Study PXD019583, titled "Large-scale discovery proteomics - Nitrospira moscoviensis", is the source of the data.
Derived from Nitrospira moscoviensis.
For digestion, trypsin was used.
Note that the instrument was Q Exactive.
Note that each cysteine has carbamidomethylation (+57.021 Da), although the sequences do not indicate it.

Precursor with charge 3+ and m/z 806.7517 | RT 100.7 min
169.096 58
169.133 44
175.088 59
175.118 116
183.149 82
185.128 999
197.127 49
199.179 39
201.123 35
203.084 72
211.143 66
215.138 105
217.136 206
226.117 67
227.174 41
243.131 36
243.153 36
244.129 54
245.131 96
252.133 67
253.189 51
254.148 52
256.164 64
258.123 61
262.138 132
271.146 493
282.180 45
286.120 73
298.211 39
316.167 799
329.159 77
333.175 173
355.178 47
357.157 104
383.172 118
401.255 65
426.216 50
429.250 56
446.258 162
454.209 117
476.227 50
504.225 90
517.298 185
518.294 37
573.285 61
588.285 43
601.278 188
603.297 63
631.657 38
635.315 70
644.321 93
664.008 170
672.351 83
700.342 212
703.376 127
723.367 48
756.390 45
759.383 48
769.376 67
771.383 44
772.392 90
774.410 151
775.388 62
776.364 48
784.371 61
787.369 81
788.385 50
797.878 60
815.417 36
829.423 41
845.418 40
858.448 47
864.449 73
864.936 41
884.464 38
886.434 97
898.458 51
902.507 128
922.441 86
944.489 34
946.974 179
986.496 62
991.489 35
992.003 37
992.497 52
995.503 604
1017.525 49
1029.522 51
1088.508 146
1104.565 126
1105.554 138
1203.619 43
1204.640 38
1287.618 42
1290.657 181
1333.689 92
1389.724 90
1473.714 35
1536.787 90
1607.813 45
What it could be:
- ALMLPPGMAFVSVSDKAWALADK, probability 0.99
Modifications: none; Molecular formula: C111H176N26O30S2; Calculated monoisotopic mass: 2417.2487 Da; Mass error: -6.4 ppm; Bond coverage: 19 of 22; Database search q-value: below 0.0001; Neutral mass: 2417.233 Da; Order taken from the database: A1-L2, G7-M8, D22-K23
Peak annotations: 175.088 (internal MA-CO), 183.149 (internal LP-CO), 185.128 (b2), 203.084 (internal MA), 211.143 (internal LP), 217.136 (internal LM-CO), 244.129 (y2-H2O), 245.131 (internal LM), 252.133 (internal PPG), 256.164 (internal ALA), 258.123 (internal AW), 262.138 (y2), 286.120 (internal PGM), 316.167 (b3), 329.159 (internal AWA), 333.175 (y3), 357.157 (internal PGMA), 383.172 (internal PPGM), 401.255 (a4), 429.250 (b4), 446.258 (y4), 454.209 (internal PPGMA), 504.225 (internal PGMAF), 517.298 (y5), 601.278 (internal PPGMAF), 703.376 (y6), 756.390 (y7-H2O), 774.410 (y7), 858.448 (b17^2), 864.449 (b9-H2O), 898.458 (y17^2), 902.507 (y8), 946.974 (y18^2), 986.496 (y19-H2O^2), 995.503 (y19^2), 1017.525 (y9), 1029.522 (b10), 1104.565 (y10), 1203.619 (y11), 1290.657 (y12), 1389.724 (y13), 1536.787 (y14), 1607.813 (y15)